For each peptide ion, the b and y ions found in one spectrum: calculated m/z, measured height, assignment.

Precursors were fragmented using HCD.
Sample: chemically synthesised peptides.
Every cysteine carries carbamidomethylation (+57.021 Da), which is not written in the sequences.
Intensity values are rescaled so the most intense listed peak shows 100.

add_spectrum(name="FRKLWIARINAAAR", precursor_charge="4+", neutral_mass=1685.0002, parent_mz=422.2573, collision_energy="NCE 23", mz_array=[175.119, 246.156, 273.182, 317.193, 319.198, 357.891, 366.221, 381.224, 386.233, 388.230, 418.919, 421.751, 422.763, 432.272, 433.600, 457.279, 478.293, 480.958, 502.273, 513.651, 545.356, 571.333, 627.875, 649.896, 685.414, 720.933, 731.435], intensity_array=[1, 1, 1, 1, 1, 1, 3, 1, 1, 1, 1, 24, 100, 2, 1, 1, 13, 1, 1, 1, 1, 4, 1, 1, 1, 1, 1], annotation=["y1", "y2", "b4²⁺", "y3", "y9³⁺", "b8³⁺", "b5²⁺", "y10³⁺", "y7²⁺", "y4", "y11³⁺", "y8²⁺", "b6²⁺", "b3", "b10³⁺", "b11³⁺", "y9²⁺", "b12³⁺", "y5", "y13³⁺", "b4", "y10²⁺", "y11²⁺", "b10²⁺", "b11²⁺", "b12²⁺", "b5"])

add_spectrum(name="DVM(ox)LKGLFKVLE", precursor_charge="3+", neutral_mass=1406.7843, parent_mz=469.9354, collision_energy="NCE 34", mz_array=[148.060, 215.103, 261.145, 302.162, 318.192, 360.213, 362.138, 467.292, 475.222, 488.308, 523.834, 597.352, 603.317, 635.376, 646.886, 660.339, 748.460, 773.423, 805.482, 920.491, 933.577, 1046.661], intensity_array=[99, 50, 87, 2, 9, 9, 39, 77, 9, 38, 52, 100, 3, 40, 5, 15, 4, 5, 29, 4, 23, 3], annotation=["y1", "b2", "y2", "b5²⁺", "y5²⁺", "y3", "b3", "y8²⁺", "b4", "y4", "y9²⁺", "y10²⁺", "b5", "y5", "y11²⁺", "b6", "y6", "b7", "y7", "b8", "y8", "y9"])

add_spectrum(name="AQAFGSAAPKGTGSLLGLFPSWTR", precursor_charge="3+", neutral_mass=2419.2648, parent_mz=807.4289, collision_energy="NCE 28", mz_array=[175.119, 200.103, 271.140, 276.167, 323.669, 397.203, 418.208, 462.246, 475.230, 538.798, 549.278, 562.262, 616.307, 633.299, 646.331, 672.849, 704.336, 729.391, 757.902, 793.399, 814.444, 858.975, 887.978, 894.494, 906.483, 930.012, 963.505, 973.528, 1002.039, 1075.573, 1076.589, 1111.092, 1231.607, 1344.691, 1457.775], intensity_array=[4, 43, 39, 3, 10, 9, 6, 2, 4, 2, 7, 4, 6, 6, 100, 5, 10, 5, 14, 52, 8, 19, 3, 9, 16, 6, 70, 11, 31, 22, 35, 34, 5, 5, 2], annotation=["y1", "b2", "b3", "y2", "y5²⁺", "y6²⁺", "b4", "y3", "b5", "y9²⁺", "y4", "b6", "b14²⁺", "b7", "y5", "b15²⁺", "b8", "b16²⁺", "b17²⁺", "y6", "b18²⁺", "y16²⁺", "b19²⁺", "y17²⁺", "y7", "y18²⁺", "y8", "y19²⁺", "y20²⁺", "y21²⁺", "y9", "y22²⁺", "b14", "b15", "b16"])

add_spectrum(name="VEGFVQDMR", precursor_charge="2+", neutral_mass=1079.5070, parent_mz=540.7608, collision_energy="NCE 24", mz_array=[175.119, 229.118, 286.140, 306.159, 421.186, 426.705, 433.208, 491.227, 532.277, 549.245, 648.313, 775.362, 795.382, 852.403, 981.446], intensity_array=[2, 40, 9, 12, 6, 1, 8, 6, 16, 22, 27, 3, 8, 100, 16], annotation=["y1", "b2", "b3", "y2", "y3", "y7²⁺", "b4", "y8²⁺", "b5", "y4", "y5", "b7", "y6", "y7", "y8"])

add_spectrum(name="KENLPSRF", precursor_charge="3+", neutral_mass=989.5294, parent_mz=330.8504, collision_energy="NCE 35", mz_array=[166.086, 186.598, 253.640, 258.145, 322.187, 367.203, 372.188, 409.219, 485.272, 506.272], intensity_array=[7, 1, 18, 6, 7, 1, 51, 61, 4, 100], annotation=["y1", "b3²⁺", "y4²⁺", "b2", "y2", "y6²⁺", "b3", "y3", "b4", "y4"])

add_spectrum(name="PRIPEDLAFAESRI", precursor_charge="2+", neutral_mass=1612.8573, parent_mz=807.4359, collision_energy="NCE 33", mz_array=[254.161, 367.245, 375.235, 411.229, 555.801, 575.315, 593.341, 708.367, 741.889, 793.420, 821.452, 892.489, 906.504, 1021.531, 1039.557, 1110.594, 1239.637, 1247.627, 1360.711], intensity_array=[60, 21, 65, 5, 6, 6, 16, 100, 29, 24, 9, 22, 90, 10, 13, 9, 43, 78, 25], annotation=["b2", "b3", "y3", "b7²⁺", "b10²⁺", "y5", "b5", "b6", "b13²⁺", "y7", "b7", "b8", "y8", "y9", "b9", "b10", "b11", "y11", "y12"])

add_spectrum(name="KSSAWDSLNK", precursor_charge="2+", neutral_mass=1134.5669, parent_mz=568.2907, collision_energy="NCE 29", mz_array=[147.113, 216.134, 261.156, 303.166, 374.203, 374.240, 460.727, 461.272, 495.238, 560.283, 576.299, 675.310, 762.378, 833.415, 875.426, 920.447, 989.469, 1007.479], intensity_array=[22, 11, 35, 3, 5, 5, 1, 36, 1, 36, 19, 24, 33, 16, 22, 51, 23, 100], annotation=["y1", "b2", "y2", "b3", "b4", "y3", "y8²⁺", "y4", "b9²⁺", "b5", "y5", "b6", "y6", "y7", "b8", "y8", "b9", "y9"])

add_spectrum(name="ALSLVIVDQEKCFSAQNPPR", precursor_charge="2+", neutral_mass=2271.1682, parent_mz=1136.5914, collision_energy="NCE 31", mz_array=[175.119, 185.128, 272.160, 369.224, 385.245, 483.267, 484.313, 597.397, 611.326, 682.363, 696.465, 731.349, 769.395, 788.862, 811.492, 838.396, 894.939, 916.464, 944.473, 1044.531, 1068.594, 1076.494, 1204.589, 1333.632, 1461.690, 1576.717, 1675.786, 1788.870, 1789.915, 1903.958], intensity_array=[7, 9, 34, 100, 55, 18, 95, 40, 8, 22, 5, 6, 34, 21, 6, 23, 40, 27, 19, 18, 6, 60, 43, 22, 39, 39, 27, 17, 11, 5], annotation=["y1", "b2", "b3", "y3", "b4", "y4", "b5", "b6", "y5", "y6", "b7", "y12²⁺", "y7", "y13²⁺", "b8", "y14²⁺", "y15²⁺", "y8", "y16²⁺", "y18²⁺", "b10", "y9", "y10", "y11", "y12", "y13", "y14", "y15", "b16", "b17"])

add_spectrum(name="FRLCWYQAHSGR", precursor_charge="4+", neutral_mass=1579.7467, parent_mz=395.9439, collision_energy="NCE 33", mz_array=[175.119, 228.619, 232.140, 264.138, 304.177, 319.172, 328.167, 409.699, 417.261, 456.231, 527.268, 577.292, 639.296, 655.327, 818.390], intensity_array=[29, 33, 7, 14, 56, 81, 5, 28, 30, 62, 100, 55, 4, 40, 16], annotation=["y1", "y4²⁺", "y2", "y5²⁺", "b2", "y3", "y6²⁺", "y7²⁺", "b3", "y4", "y5", "b4", "y10²⁺", "y6", "y7"])

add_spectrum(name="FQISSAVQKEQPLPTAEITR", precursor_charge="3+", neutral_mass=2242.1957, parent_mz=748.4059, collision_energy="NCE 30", mz_array=[175.119, 276.134, 389.218, 394.219, 476.250, 499.287, 518.293, 559.796, 589.330, 623.825, 634.320, 672.351, 690.378, 691.886, 733.388, 755.915, 787.431, 805.449, 840.968, 861.446, 884.484, 900.515, 927.983, 928.000, 984.525, 984.542, 997.568, 1118.584, 1125.626, 1246.643, 1254.669, 1382.764, 1510.822], intensity_array=[5, 100, 10, 17, 2, 2, 3, 2, 5, 4, 3, 2, 6, 6, 2, 6, 83, 5, 6, 2, 7, 4, 26, 26, 29, 29, 43, 2, 9, 5, 9, 5, 2], annotation=["y1", "b2", "b3", "y7²⁺", "b4", "y9²⁺", "y4", "b10²⁺", "y5", "b11²⁺", "b6", "b12²⁺", "y6", "y12²⁺", "b7", "y13²⁺", "y7", "y14²⁺", "y15²⁺", "b8", "y16²⁺", "y8", "b17²⁺", "y17²⁺", "b18²⁺", "y18²⁺", "y9", "b10", "y10", "b11", "y11", "y12", "y13"])

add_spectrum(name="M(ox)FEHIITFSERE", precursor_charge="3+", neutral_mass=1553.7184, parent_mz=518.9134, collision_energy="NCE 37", mz_array=[148.060, 260.622, 281.110, 295.111, 304.162, 334.156, 337.652, 424.154, 433.204, 444.718, 520.236, 561.213, 566.293, 667.305, 674.297, 768.352, 787.381, 881.436, 888.428, 994.520], intensity_array=[4, 1, 4, 9, 21, 2, 3, 23, 14, 1, 88, 53, 3, 65, 20, 100, 4, 24, 1, 5], annotation=["y1", "y4²⁺", "b4²⁺", "b2", "y2", "y5²⁺", "b5²⁺", "b3", "y3", "b7²⁺", "y4", "b4", "y9²⁺", "y5", "b5", "y6", "b6", "y7", "b7", "y8"])

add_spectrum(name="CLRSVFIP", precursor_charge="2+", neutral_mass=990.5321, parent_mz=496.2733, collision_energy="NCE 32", mz_array=[116.071, 229.155, 308.665, 430.223, 517.255, 616.324, 763.392, 876.476], intensity_array=[97, 6, 4, 2, 1, 20, 100, 43], annotation=["y1", "y2", "b5²⁺", "b3", "b4", "b5", "b6", "b7"])